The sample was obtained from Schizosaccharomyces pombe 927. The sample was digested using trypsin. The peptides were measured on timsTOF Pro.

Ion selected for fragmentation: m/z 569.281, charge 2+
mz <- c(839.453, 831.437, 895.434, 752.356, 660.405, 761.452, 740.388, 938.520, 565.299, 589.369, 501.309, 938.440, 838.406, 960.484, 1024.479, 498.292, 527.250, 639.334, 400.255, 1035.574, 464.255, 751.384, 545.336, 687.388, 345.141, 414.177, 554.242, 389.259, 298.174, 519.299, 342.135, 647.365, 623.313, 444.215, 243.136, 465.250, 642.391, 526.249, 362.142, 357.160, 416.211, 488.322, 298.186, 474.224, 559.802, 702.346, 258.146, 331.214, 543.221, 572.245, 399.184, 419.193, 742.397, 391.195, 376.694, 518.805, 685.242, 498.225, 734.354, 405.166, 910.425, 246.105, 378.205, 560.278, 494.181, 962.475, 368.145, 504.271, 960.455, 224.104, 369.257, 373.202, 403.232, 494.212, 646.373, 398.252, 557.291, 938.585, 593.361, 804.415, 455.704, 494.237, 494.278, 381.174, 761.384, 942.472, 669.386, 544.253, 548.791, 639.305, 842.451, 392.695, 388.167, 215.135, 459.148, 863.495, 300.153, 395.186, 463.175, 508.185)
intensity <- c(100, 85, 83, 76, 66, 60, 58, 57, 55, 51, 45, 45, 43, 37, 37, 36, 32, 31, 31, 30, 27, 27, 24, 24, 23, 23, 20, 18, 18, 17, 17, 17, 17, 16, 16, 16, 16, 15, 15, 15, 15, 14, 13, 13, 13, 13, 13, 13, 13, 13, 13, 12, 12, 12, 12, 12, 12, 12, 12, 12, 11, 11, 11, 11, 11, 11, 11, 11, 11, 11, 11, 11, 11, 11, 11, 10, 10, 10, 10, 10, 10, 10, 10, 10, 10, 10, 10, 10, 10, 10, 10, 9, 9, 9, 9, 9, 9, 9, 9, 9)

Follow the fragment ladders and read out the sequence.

The neutral mass calculated from the precursor m/z 569.281 and charge 2+ is 1136.547 Da.

The y-ion series, read from the C-terminus, with a start of 19.018 (water plus a proton):
y 464.255: +445.237 = a stretch that the mass alone does not identify
y 565.299: +101.044 = T
y 751.384: +186.085 = W
y 838.406: +87.022 = S
y 895.434: +57.028 = G
y 1024.479: +129.045 = E
The last y ion falls 113.08 short of MH+, which corresponds to L/I

Starting from a proton (1.007), the b series reads from the N-terminus:
b2 243.136: +242.129 = a gap that could be E + L/I, or K + N
b3 300.153: +57.017 = G

Sequence with mass gaps: LEGSWT(445.237 Da). Mass does not tell L from I, so L stands for either.

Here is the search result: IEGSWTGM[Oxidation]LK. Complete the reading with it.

- GM[Oxidation]LK: calculated 445.236, observed 445.237
Calculated mass 1136.554 Da; observed 1136.547 Da.

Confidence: confident
Fragment matches: 215.14 a2, 243.14 b2, 300.15 b3, 400.26 y4-CH4SO, 464.26 y4, 560.28 prec-H2O++, 565.30 y5, 687.39 y6-CH4SO, 734.35 y6-NH3, 751.38 y6, 831.44 y8-CH4SO, 838.41 y7, 895.43 y8, 960.48 y9-CH4SO, 1024.48 y9